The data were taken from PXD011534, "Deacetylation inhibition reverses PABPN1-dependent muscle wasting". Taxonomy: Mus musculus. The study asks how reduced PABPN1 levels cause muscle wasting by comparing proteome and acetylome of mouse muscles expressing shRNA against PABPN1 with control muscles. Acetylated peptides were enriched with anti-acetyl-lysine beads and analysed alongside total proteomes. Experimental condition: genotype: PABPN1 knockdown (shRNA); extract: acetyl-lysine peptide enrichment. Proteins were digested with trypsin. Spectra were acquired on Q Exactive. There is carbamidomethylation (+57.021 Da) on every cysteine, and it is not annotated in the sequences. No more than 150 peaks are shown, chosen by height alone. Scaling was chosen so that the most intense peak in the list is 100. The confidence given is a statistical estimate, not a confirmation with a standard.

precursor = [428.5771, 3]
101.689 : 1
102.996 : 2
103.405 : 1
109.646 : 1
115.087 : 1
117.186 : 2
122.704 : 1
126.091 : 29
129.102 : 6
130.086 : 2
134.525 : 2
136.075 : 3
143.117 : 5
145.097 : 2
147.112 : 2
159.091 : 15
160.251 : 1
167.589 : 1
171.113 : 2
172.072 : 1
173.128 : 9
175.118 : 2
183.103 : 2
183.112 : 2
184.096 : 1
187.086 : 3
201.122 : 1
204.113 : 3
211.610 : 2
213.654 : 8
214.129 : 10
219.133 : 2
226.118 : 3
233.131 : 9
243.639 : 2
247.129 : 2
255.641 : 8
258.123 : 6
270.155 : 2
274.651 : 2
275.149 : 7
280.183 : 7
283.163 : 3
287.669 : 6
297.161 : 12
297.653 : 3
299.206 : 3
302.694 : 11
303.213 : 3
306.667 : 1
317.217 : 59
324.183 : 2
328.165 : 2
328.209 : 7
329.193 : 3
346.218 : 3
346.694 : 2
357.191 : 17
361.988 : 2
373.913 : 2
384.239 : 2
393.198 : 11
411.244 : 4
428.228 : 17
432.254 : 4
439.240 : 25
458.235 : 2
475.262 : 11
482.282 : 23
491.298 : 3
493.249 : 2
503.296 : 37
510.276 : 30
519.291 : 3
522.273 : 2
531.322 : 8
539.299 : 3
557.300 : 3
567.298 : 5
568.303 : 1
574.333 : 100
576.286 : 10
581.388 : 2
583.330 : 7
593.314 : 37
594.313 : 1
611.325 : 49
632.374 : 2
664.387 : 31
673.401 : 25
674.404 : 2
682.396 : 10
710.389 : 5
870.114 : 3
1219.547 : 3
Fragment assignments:
147.11,y1
317.22,y2
503.30,y3
574.33,y4
287.67,y4^2
673.40,y5
214.13,b2
439.24,b4
510.28,b5
255.64,b5^2
611.33,b6
710.39,b7
129.10,y1-H2O
130.09,y1-NH3
299.21,y2-H2O
243.64,y3-NH3^2
211.61,b4-NH3^2
493.25,b5-NH3
247.13,b5-NH3^2
593.31,b6-H2O
297.16,b6-H2O^2
297.65,b6-NH3^2
346.69,b7-H2O^2
411.24,a4
482.28,a5
583.33,a6
682.40,a7
171.11,internal VA
173.13,internal TV-CO
183.11,internal TV-H2O
201.12,internal TV
226.12,internal PQ
258.12,internal AW
329.19,internal WK[Acetyl]-CO
357.19,internal WK[Acetyl]
428.23,internal AWK[Acetyl]
458.24,internal TVAW
568.30,internal PQATVA
126.09,imm. K(ac)-NH3
143.12,imm. K(ac)
159.09,imm. W
594.31,b6-H2O 13C
674.40,y5 13C
Likeliest peptide: GRPQATVAWK[Acetyl]K, 98%
Chemical formula: C58H94N18O15
Theoretical neutral mass: 1282.7146 Da
Precursor mass error: -4.0 ppm
Share of listed intensity explained: 74%
Bond coverage: 8 of 10
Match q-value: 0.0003
From protein: Titin (Ttn, A2ASS6)
Location: 27209-27219
Precursor neutral mass: 1282.709 Da